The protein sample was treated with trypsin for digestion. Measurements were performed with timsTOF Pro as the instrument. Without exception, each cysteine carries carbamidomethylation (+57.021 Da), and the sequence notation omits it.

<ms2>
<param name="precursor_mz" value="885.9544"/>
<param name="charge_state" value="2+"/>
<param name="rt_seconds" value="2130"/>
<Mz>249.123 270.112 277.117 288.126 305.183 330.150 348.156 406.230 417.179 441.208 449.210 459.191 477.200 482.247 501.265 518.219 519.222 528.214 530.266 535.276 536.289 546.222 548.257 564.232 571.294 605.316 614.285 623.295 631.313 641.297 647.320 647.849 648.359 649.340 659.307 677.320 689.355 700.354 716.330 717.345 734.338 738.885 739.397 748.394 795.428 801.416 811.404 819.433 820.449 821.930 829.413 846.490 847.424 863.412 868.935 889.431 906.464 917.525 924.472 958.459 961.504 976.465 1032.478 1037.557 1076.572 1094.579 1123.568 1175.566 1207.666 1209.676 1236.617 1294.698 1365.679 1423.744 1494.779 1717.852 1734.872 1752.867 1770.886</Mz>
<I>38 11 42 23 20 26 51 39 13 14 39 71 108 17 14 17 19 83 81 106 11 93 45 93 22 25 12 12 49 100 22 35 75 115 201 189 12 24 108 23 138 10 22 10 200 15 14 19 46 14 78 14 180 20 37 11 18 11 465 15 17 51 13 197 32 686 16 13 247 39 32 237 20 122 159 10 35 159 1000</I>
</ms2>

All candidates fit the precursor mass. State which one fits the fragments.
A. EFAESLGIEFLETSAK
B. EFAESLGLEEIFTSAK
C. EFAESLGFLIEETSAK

The answer is EFAESLGIEFLETSAK, option A. How many b and y ions match? 23 for A, 20 for B and 18 for C.

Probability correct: 0.99
Fragment ions: 305.18 [y3 +SAK], 406.23 [y4 +T], 535.28 [y5 +E], 648.36 [y6 +L], 795.43 [y7 +F], 924.47 [y8 +E], 1037.56 [y9 +I], 1094.58 [y10 +G], 1207.67 [y11 +L], 1294.70 [y12 +S], 647.85 [y12^2], 1423.74 [y13 +E], 1494.78 [y14 +A], 277.12 [b2 +EF], 348.16 [b3 +A], 477.20 [b4 +E], 564.23 [b5 +S], 677.32 [b6 +L], 734.34 [b7 +G], 847.42 [b8 +I], 976.47 [b9 +E], 1236.62 [b11 +FL], 1365.68 [b12 +E], 906.46 [y8-H2O], 1076.57 [y10-H2O], 738.89 [y14-H2O^2], 330.15 [b3-H2O], 459.19 [b4-H2O], 546.22 [b5-H2O], 659.31 [b6-H2O], 716.33 [b7-H2O], 829.41 [b8-H2O], 958.46 [b9-H2O], 249.12 [a2], 819.43 [a8], 1770.89 [prec]